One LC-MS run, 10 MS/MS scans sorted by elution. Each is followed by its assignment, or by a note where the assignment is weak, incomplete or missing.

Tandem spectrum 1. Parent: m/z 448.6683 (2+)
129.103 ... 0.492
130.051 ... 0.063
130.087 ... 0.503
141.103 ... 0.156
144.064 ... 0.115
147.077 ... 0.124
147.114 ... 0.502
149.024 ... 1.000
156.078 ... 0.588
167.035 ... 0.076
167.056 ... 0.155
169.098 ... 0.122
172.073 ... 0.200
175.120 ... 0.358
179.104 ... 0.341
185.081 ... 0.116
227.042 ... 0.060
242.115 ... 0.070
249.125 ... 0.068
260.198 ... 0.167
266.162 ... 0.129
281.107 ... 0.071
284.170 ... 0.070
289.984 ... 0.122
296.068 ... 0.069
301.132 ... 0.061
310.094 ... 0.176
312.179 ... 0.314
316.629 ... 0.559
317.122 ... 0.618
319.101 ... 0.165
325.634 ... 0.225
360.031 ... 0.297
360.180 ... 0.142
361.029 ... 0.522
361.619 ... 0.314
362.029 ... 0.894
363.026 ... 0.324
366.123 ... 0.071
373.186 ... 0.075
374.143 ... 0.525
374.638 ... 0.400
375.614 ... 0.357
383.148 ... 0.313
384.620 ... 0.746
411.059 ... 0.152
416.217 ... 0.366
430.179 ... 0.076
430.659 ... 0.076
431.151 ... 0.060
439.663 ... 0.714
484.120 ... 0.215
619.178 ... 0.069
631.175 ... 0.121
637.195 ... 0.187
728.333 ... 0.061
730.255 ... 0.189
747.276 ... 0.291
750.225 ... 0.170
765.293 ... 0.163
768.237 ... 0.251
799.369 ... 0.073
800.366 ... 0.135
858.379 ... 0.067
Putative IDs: {"MDAQEHK plus a calcium ion in place of two protons (+37.947 Da), site not determined": "90%"}
Peaks accounted for: {"439.66": "precursor-H2O²⁺", "374.14": "y6-H2O²⁺", "130.09": "y1-NH3", "147.11": "y1", "129.10": "y1-H2O", "374.64": "y6-NH3²⁺", "375.61": "b6²⁺", "383.15": "y6²⁺", "747.28": "y6-H2O", "484.12": "b4", "750.23": "b6", "765.29": "y6", "266.16": "y2-H2O", "284.17": "y2"}

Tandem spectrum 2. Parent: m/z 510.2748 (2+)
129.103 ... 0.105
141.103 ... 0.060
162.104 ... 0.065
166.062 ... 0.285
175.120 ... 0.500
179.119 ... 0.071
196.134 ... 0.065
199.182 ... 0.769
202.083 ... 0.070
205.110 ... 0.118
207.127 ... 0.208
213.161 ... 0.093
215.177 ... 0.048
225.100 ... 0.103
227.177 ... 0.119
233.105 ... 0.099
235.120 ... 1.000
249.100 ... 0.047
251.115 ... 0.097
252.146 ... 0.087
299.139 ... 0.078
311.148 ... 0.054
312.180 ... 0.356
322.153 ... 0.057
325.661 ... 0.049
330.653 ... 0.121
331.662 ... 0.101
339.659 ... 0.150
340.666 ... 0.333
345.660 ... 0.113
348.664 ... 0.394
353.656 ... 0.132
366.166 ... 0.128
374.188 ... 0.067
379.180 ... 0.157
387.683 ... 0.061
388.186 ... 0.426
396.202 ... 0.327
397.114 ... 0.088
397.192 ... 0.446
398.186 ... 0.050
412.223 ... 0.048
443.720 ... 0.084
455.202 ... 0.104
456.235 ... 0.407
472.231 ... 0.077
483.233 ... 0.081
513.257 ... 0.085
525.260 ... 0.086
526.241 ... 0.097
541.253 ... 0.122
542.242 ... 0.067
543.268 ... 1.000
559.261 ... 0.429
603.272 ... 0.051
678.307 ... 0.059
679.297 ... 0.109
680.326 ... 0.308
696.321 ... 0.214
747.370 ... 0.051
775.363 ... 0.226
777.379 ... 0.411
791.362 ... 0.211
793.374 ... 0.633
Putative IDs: {"LIPH(+15.99)SGSHR": "30%", "LIPHSGSH(+15.99)R": "25%", "LIP(+15.99)HSGSHR": "15%", "other": "30%"}
Peaks accounted for, taking the likeliest candidate: {"543.27": "y5", "199.18": "a2", "793.37": "y7", "175.12": "y1", "397.19": "y7²⁺", "388.19": "y7-H2O²⁺", "456.24": "y4", "348.66": "y6²⁺", "312.18": "y2", "775.36": "y7-H2O", "696.32": "y6", "339.66": "y6-H2O²⁺", "227.18": "b2", "679.30": "y6-NH3", "225.10": "internal-SH", "251.12": "internal-PH(+15.99)", "526.24": "y5-NH3", "525.26": "y5-H2O", "678.31": "y6-H2O"}

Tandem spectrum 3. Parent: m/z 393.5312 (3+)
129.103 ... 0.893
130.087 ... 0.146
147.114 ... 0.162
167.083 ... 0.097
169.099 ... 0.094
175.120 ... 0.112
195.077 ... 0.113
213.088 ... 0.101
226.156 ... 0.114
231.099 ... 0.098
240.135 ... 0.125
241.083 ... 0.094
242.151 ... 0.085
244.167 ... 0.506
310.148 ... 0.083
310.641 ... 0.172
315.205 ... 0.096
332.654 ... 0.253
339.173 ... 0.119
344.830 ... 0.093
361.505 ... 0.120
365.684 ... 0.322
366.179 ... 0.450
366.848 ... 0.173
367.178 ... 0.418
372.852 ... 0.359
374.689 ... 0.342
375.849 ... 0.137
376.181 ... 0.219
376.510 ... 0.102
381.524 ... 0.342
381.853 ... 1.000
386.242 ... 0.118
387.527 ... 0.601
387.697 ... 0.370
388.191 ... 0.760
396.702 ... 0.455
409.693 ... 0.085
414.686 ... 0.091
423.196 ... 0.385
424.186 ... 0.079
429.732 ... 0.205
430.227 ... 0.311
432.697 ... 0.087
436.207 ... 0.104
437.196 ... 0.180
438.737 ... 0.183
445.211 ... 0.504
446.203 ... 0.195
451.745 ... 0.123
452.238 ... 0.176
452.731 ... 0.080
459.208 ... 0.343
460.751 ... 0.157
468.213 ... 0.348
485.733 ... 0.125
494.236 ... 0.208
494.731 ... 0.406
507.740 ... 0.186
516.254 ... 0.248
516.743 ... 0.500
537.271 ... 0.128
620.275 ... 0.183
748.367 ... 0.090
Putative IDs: unidentified

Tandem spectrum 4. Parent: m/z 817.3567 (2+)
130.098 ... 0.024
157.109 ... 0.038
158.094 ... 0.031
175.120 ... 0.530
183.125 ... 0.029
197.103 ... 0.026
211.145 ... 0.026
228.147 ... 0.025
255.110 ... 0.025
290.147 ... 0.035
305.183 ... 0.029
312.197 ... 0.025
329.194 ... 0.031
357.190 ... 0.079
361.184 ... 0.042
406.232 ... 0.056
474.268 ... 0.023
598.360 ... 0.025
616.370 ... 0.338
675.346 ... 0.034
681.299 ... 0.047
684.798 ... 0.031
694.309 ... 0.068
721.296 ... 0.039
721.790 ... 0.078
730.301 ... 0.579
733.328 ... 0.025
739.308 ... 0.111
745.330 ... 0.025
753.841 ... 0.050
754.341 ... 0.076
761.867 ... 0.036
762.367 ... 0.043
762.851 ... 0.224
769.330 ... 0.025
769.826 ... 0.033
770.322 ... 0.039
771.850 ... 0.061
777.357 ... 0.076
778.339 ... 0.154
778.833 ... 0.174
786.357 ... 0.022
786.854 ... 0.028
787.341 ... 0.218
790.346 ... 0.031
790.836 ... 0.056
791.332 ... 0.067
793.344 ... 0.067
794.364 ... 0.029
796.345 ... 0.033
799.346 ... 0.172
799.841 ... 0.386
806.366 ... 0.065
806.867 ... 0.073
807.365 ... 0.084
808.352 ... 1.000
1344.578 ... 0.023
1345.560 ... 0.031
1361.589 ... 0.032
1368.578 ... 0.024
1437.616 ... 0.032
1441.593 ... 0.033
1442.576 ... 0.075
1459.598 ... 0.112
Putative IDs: {"RAEFSGEC(+57.02)SNLADR with a sodium ion in place of a proton (+21.982 Da); the site is not settled": "90%"}
Peaks accounted for: {"808.35": "precursor-H2O²⁺", "730.30": "b13²⁺", "175.12": "y1", "799.35": "b7", "1459.60": "b13", "739.31": "y13²⁺", "357.19": "b3", "721.79": "b13-NH3²⁺", "1442.58": "b13-NH3", "361.18": "y3", "721.30": "b13-H2O²⁺", "157.11": "y1-H2O", "290.15": "y2", "675.35": "y6", "1441.59": "b13-H2O", "329.19": "a3", "158.09": "y1-NH3", "228.15": "b2", "474.27": "y4", "1344.58": "b12"}

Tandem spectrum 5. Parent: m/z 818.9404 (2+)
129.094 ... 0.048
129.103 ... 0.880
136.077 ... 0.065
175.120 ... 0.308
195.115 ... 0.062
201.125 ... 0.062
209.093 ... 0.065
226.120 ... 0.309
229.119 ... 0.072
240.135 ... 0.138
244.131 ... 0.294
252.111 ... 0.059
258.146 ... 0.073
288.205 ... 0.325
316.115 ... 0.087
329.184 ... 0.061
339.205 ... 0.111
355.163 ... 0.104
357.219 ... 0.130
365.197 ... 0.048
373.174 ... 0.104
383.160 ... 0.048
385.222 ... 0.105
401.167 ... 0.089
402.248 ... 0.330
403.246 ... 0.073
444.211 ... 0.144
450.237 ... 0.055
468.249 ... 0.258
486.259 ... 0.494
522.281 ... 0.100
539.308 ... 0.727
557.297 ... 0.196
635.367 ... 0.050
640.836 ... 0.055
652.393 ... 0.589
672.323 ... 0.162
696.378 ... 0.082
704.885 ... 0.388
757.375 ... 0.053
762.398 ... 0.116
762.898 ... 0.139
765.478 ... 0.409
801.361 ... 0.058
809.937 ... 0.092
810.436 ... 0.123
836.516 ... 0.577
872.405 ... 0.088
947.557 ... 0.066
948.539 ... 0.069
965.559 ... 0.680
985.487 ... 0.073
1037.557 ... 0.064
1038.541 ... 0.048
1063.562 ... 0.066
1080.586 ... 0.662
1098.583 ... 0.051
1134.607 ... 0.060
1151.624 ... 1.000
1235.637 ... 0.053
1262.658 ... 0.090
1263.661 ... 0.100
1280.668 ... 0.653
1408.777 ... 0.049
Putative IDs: {"LN(+0.98)KEADEALLHNLR": "99%"}
Peaks accounted for: {"1151.62": "y10", "539.31": "y4", "965.56": "y8", "1080.59": "y9", "1280.67": "y11", "652.39": "y5", "836.52": "y7", "486.26": "b4", "765.48": "y6", "704.89": "y12²⁺", "402.25": "y3", "288.21": "y2", "175.12": "y1", "244.13": "internal-N(+0.98)K", "468.25": "b4-H2O", "557.30": "b5", "672.32": "b6", "444.21": "internal-N(+0.98)KEA", "762.90": "y13²⁺ isotope", "240.14": "internal-KE-H2O", "357.22": "b3", "810.44": "precursor-NH3²⁺", "762.40": "y13²⁺", "339.21": "b3-H2O", "385.22": "y3-NH3", "373.17": "internal-N(+0.98)KE", "355.16": "internal-N(+0.98)KE-H2O", "522.28": "y4-NH3", "1263.66": "y11-H2O isotope", "809.94": "precursor-H2O²⁺", "1262.66": "y11-H2O", "872.41": "b8", "316.12": "internal-EAD", "696.38": "y12-NH3²⁺", "258.15": "internal-KE", "985.49": "b9", "229.12": "b2", "948.54": "y8-NH3", "1063.56": "y9-NH3", "201.13": "a2", "329.18": "internal-KEA", "1134.61": "y10-NH3", "252.11": "internal-HN", "801.36": "b7", "640.84": "y11²⁺", "1235.64": "b11", "1098.58": "b10", "635.37": "y5-NH3", "365.20": "internal-LHN"}

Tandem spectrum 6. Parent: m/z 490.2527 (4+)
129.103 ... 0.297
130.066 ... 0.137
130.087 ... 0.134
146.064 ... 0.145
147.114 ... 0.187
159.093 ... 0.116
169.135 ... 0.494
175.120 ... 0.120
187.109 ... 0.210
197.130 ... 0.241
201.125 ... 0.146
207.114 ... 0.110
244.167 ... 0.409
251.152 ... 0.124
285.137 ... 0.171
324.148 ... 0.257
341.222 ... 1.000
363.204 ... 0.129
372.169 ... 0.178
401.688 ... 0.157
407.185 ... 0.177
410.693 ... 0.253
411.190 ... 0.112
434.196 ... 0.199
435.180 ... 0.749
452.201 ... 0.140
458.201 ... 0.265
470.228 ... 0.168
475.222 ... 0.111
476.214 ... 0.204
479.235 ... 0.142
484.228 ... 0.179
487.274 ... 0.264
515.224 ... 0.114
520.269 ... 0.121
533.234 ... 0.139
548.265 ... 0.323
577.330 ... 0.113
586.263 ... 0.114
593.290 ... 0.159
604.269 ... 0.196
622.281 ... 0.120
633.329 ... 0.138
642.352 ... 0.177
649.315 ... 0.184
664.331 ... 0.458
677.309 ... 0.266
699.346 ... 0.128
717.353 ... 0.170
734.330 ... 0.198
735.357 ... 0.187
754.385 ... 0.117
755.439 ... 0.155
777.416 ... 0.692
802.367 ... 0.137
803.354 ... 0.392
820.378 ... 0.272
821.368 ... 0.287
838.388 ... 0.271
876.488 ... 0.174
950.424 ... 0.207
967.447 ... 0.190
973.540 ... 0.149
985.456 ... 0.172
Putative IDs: {"QWHLEGSFPVLATEPPK, carrying a sodium ion in place of a proton (+21.982 Da) at an undetermined site": "90%"}
Peaks accounted for: {"341.22": "y3", "435.18": "b3-NH3", "777.42": "y7", "169.14": "internal-PV-CO", "664.33": "y6", "244.17": "y2", "548.27": "b4-NH3", "129.10": "y1-H2O", "821.37": "b7-NH3", "820.38": "b7-H2O", "838.39": "b7", "677.31": "b5-NH3", "487.27": "y9²⁺", "324.15": "internal-WH", "410.69": "b7-H2O²⁺", "197.13": "internal-PV", "434.20": "b3-H2O", "734.33": "b6-NH3", "967.45": "b8-H2O", "147.11": "y1", "484.23": "b8-H2O²⁺", "876.49": "y8", "985.46": "b8", "593.29": "y5", "973.54": "y9", "452.20": "b3", "633.33": "internal-PVLATE(+21.98)", "130.09": "y1-NH3", "251.15": "internal-HL", "159.09": "immonium W", "411.19": "b7-NH3²⁺", "475.22": "y4-NH3"}

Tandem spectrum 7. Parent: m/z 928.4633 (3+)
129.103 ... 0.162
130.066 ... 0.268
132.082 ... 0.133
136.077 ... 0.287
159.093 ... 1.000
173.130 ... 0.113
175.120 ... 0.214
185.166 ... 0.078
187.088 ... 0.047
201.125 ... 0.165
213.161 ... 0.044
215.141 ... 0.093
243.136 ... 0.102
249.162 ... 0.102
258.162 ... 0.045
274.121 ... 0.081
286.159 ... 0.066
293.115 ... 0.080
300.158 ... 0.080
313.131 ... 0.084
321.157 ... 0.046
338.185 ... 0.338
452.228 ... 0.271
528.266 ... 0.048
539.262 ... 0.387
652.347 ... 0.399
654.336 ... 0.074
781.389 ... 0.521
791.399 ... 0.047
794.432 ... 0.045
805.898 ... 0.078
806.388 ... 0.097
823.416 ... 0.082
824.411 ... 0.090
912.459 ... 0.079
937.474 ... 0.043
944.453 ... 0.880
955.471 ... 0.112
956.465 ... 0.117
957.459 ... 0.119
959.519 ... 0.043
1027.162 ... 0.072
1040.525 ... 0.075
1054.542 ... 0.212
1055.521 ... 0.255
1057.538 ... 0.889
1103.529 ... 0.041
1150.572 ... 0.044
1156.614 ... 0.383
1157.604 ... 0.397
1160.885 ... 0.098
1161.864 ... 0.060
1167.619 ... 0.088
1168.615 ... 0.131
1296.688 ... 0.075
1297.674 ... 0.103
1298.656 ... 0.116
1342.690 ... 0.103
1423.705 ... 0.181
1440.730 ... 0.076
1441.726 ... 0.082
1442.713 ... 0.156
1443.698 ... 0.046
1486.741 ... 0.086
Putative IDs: {"FN(+0.98)EIHSLNVLEGSWVLYELSNYR": "55%", "FNEIHSLN(+0.98)VLEGSWVLYELSNYR": "35%"}
Peaks accounted for, taking the likeliest candidate: {"159.09": "immonium W", "1057.54": "y8", "944.45": "y7", "781.39": "y6", "652.35": "y5", "539.26": "y4", "1156.61": "y9", "338.19": "y2", "136.08": "immonium Y", "452.23": "y3", "1055.52": "b9", "175.12": "y1", "1423.71": "b13-H2O", "201.13": "internal-SL", "1168.62": "b10", "173.13": "internal-SL-CO", "1342.69": "y10", "243.14": "internal-EI", "215.14": "internal-EI-CO", "1486.74": "y12", "274.12": "internal-SW", "293.12": "internal-YE", "300.16": "internal-LEG", "185.17": "internal-VL-CO", "286.16": "internal-WV", "528.27": "b9²⁺", "321.16": "y2-NH3", "258.16": "internal-WV-CO", "213.16": "internal-VL"}

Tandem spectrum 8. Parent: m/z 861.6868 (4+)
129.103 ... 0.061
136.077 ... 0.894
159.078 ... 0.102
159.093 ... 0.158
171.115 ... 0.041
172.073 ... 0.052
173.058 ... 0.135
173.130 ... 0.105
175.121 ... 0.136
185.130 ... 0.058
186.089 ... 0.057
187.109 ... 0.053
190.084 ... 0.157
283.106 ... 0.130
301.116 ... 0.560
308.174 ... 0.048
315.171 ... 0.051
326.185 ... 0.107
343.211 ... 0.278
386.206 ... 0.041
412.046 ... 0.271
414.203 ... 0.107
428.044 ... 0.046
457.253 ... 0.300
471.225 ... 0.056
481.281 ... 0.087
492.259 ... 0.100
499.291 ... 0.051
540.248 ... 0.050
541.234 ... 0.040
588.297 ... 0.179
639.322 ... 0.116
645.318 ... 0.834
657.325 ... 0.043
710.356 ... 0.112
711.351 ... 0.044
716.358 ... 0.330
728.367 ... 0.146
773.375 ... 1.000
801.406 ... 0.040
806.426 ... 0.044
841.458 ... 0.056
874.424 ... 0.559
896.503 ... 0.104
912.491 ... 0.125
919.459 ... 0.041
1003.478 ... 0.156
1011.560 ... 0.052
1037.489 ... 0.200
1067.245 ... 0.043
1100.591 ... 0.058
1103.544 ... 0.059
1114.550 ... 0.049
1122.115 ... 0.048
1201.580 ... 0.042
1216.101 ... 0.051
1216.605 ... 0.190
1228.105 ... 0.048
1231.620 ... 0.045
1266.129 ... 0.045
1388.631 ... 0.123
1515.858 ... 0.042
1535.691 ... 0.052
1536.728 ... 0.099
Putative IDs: {"N(+0.98)GQLGSVALAVGFSLALGHLFGMYYTGAGMNPAR as its M+2 isotope": "90%"}
Peaks accounted for: {"773.38": "y8", "136.08": "immonium Y", "645.32": "y6", "301.12": "b3", "874.42": "y9", "716.36": "y7", "457.25": "y4", "343.21": "y3", "1037.49": "y10", "1216.61": "y23²⁺ isotope", "588.30": "y5", "728.37": "b8", "175.12": "y1", "173.06": "b2", "283.11": "b3-H2O", "912.49": "b10", "1388.63": "y13", "639.32": "b7-H2O", "710.36": "b8-H2O", "326.19": "y3-NH3", "414.20": "b4", "159.08": "internal-TG", "185.13": "internal-AL", "186.09": "internal-GQ", "841.46": "b9", "471.23": "b5", "187.11": "internal-SV", "1535.69": "y14", "1011.56": "b11", "1216.10": "y23²⁺", "315.17": "internal-GSVA", "540.25": "b6-H2O", "308.17": "internal-LGH", "711.35": "b8-NH3", "657.33": "b7", "171.12": "internal-LG", "386.21": "a4", "541.23": "b6-NH3"}

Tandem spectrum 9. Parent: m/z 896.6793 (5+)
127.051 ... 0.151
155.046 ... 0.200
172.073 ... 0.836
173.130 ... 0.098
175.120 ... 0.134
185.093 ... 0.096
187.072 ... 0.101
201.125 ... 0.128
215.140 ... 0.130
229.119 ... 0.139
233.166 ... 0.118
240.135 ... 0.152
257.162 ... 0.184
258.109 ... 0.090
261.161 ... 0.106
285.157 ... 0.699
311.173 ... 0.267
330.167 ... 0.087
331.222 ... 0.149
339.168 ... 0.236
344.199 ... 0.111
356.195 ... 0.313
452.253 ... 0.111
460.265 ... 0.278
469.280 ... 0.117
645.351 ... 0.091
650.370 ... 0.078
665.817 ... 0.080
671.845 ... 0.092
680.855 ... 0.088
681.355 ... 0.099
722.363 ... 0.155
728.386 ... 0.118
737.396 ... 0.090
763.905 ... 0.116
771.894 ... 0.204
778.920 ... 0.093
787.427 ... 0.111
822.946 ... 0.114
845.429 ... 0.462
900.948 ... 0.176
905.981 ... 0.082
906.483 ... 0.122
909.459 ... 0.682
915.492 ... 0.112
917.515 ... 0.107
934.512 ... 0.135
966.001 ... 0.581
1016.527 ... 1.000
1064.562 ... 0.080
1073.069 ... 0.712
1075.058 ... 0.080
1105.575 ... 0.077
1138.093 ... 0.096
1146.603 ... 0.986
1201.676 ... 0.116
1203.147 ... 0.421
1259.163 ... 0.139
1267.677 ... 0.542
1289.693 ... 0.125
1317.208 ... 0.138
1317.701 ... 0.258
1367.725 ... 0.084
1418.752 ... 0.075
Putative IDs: {"GNLALN(+0.98)TLHPAVSVGQATTVEIFLTLQFVLC(+57.02)IFATYDERR": "65%", "GNLALNTLHPAVSVGQ(+0.98)ATTVEIFLTLQFVLC(+57.02)IFATYDERR": "25%"}
Peaks accounted for, taking the likeliest candidate: {"1016.53": "y16²⁺", "1146.60": "y18²⁺", "172.07": "b2", "1073.07": "y17²⁺", "285.16": "b3", "909.46": "y14²⁺", "966.00": "y15²⁺", "1267.68": "y20²⁺", "845.43": "y13²⁺", "1203.15": "y19²⁺", "356.20": "b4", "460.27": "y3", "1317.70": "y21²⁺ isotope", "339.17": "b4-NH3", "771.89": "y12²⁺", "155.05": "b2-NH3", "257.16": "a3", "900.95": "y14-NH3²⁺", "722.36": "y11²⁺", "331.22": "y2", "229.12": "internal-LN(+0.98)", "1259.16": "y20-NH3²⁺", "1317.21": "y21²⁺", "175.12": "y1", "215.14": "internal-TL", "201.13": "internal-TV", "1289.69": "b13", "233.17": "internal-IF-CO", "469.28": "b5", "822.95": "b17²⁺", "787.43": "b16²⁺", "452.25": "b5-NH3", "261.16": "internal-IF", "173.13": "internal-TV-CO", "1138.09": "y18-NH3²⁺", "645.35": "b13²⁺", "330.17": "internal-LN(+0.98)T", "1367.73": "y22²⁺", "665.82": "y10²⁺", "1064.56": "y17-NH3²⁺"}

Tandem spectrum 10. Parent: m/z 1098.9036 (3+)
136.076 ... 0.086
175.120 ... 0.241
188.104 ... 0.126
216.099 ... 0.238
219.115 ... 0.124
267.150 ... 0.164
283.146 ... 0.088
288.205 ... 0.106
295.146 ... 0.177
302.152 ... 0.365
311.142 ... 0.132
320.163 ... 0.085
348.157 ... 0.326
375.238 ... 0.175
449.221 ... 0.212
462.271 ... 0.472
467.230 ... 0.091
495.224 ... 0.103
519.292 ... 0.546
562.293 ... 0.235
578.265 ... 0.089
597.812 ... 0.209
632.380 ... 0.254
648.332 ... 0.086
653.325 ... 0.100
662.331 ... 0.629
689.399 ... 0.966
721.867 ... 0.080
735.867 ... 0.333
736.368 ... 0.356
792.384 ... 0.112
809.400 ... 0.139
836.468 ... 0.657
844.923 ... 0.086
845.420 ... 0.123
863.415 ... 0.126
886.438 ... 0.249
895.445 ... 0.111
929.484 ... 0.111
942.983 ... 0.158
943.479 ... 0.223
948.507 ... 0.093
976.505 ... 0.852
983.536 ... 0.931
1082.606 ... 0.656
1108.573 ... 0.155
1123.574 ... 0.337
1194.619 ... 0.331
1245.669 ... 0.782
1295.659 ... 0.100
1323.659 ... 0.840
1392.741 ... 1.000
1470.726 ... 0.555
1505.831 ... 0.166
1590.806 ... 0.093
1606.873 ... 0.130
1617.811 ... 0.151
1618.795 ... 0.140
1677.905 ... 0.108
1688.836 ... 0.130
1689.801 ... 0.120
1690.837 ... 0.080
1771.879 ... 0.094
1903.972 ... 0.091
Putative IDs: {"(+57.02)-SASFWRAIFAEFFATLFYVFFGLGSSLR": "35%", "other": "65%"}
Peaks accounted for: {"1392.74": "y12", "689.40": "y7", "983.54": "y9", "976.51": "b8", "1323.66": "b11", "1245.67": "y11", "836.47": "y8", "1082.61": "y10", "662.33": "b11²⁺", "1470.73": "b12", "519.29": "y5", "462.27": "y4", "302.15": "internal-FAT-H2O", "736.37": "b12²⁺ isotope", "1123.57": "b9", "735.87": "b12²⁺", "1194.62": "b10", "348.16": "internal-FAE", "632.38": "y6", "886.44": "b15-H2O²⁺", "175.12": "y1", "216.10": "b2", "562.29": "b9²⁺", "943.48": "b16-NH3²⁺", "597.81": "b10²⁺", "295.15": "internal-FF", "375.24": "y3", "1505.83": "y13", "267.15": "internal-FF-CO", "942.98": "b16-H2O²⁺", "1617.81": "b13", "809.40": "b13²⁺", "311.14": "internal-FY", "1688.84": "b14", "1606.87": "y14", "188.10": "a2", "863.42": "b7", "219.12": "internal-FA", "845.42": "b14²⁺ isotope", "792.38": "b6", "895.45": "b15²⁺", "1677.91": "y15", "288.21": "y2", "495.22": "internal-FAEF", "1295.66": "a11", "653.33": "b11-H2O²⁺", "1771.88": "b15-H2O", "948.51": "a8", "467.23": "internal-FFAT", "283.15": "internal-FY-CO", "844.92": "b14²⁺", "136.08": "immonium Y", "320.16": "internal-FAT"}

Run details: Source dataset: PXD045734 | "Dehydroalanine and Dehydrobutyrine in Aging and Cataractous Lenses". The biological source of the sample is Homo sapiens. Recorded for this sample: material: lens fiber cells; extract: urea-insoluble fraction. Enzyme: trypsin. For these measurements the instrument was Q Exactive and fragmentation was done by HCD.